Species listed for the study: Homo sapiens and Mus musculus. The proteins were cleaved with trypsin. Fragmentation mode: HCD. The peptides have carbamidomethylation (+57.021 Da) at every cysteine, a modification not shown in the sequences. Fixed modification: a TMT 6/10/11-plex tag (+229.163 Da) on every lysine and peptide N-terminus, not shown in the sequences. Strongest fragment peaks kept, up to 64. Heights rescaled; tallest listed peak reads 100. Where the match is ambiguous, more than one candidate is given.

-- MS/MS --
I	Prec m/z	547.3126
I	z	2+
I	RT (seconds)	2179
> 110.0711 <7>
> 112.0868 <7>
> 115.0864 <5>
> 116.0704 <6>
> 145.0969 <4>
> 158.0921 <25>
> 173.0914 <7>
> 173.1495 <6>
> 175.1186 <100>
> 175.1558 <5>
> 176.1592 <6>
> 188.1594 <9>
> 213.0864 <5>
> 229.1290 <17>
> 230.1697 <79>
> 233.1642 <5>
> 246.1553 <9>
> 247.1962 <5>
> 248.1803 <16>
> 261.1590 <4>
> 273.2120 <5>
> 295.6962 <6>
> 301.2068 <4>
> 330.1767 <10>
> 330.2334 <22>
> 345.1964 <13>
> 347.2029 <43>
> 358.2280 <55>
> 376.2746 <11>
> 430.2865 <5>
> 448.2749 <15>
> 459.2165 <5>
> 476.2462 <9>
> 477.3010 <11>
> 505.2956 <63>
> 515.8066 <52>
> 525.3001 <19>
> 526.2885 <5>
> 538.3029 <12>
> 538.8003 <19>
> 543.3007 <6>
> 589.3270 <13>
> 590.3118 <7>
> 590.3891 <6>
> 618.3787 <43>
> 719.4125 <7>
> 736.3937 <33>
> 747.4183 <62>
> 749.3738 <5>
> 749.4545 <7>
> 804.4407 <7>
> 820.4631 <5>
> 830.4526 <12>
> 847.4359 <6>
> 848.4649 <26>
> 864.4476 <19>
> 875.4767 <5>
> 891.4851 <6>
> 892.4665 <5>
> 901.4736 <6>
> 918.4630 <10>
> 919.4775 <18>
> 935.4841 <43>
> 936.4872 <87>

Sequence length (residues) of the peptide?
The peptide has 7 residues.

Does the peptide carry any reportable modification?
No, there is none to report.

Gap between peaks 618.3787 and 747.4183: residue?
Between the peaks lies a gap of 129.0396, matching glutamate (E), for which the residue mass is 129.0426.

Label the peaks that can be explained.
imm R-NH3	112.09
internal TA-CO	145.10
y(1)-NH3+	158.09
internal TA	173.09
y(1)+	175.12
y(2)-NH3+	229.13
tag ion	230.17
internal FI-CO	233.16
y(2)+	246.16
internal FI	261.16
y(3)-NH3+	330.18
a(1)+	330.23
y(3)+	347.20
b(1)+	358.23
y(4)-NH3+	459.22
y(4)+	476.25
a(2)+	477.30
b(2)+	505.30
prec-H2O++	538.30
prec-NH3++	538.80
y(5)+	589.33
a(3)+	590.39
b(3)+	618.38
y(6)+	736.39
b(4)+	747.42
b(5)-H2O+	830.45
b(5)+	848.46

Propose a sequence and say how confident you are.
- QFIETAR: 0.99

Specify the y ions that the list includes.
y1, y2, y3, y4, y5 and y6.

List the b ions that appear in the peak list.
b1, b2, b3, b4 and b5.

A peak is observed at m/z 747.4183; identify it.
At m/z 747.4183 the ion is b(4)+, which denotes the first 4 residues (QFIE), charge 1+.

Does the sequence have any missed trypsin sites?
No missed cleavages.